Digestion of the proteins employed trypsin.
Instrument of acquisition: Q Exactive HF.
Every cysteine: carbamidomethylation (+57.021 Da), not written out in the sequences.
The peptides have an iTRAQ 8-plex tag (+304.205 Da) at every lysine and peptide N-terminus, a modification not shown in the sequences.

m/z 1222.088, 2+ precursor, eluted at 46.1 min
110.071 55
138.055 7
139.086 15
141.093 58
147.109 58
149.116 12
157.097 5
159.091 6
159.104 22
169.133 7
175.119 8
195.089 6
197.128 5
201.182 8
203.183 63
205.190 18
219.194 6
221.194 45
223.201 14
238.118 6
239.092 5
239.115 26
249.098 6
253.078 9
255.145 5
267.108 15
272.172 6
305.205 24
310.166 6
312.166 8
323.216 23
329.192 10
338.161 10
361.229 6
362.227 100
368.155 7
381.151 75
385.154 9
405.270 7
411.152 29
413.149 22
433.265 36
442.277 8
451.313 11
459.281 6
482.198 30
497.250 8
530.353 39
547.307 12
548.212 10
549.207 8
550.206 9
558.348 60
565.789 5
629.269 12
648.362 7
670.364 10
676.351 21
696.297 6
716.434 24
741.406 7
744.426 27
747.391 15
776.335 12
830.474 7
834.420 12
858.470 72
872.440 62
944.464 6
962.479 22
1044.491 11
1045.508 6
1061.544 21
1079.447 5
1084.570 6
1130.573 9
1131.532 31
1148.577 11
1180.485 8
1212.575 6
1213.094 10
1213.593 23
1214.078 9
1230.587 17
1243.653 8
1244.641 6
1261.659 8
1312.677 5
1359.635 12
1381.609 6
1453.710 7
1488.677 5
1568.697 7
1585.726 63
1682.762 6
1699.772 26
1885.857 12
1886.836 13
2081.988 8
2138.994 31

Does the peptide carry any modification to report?
No modifications to list.

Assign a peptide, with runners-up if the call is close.
GPVWNPEEVSGDMAGGNLGPR
Match confidence: very likely, 90%
Close rivals: nothing close

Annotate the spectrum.
imm. W 159.091
y1 175.119
y2-17 255.145
y2 272.172
y3-17 312.166
y3 329.192
y4 442.277
b2 459.281
PVWN internal 497.250
a3 530.353
b3 558.348
y7 670.364
a4 716.434
y8 741.406
b4 744.426
b5 858.470
y9 872.440
y11 1044.491
b7 1084.570
y12 1131.532
y13-18 1212.575
precursor-18^2+ 1213.094
precursor-18^2+ M+1 1213.593
y13 1230.587
b9 1312.677
y14 1359.635
y15 1488.677
y16-17 1568.697
y16 1585.726
y17-17 1682.762
y17 1699.772
y18 1885.857
y20 2081.988

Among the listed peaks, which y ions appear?
y1, y2, y3, y4, y7, y8, y9, y11, y12, y13, y14, y15, y16, y17, y18 and y20.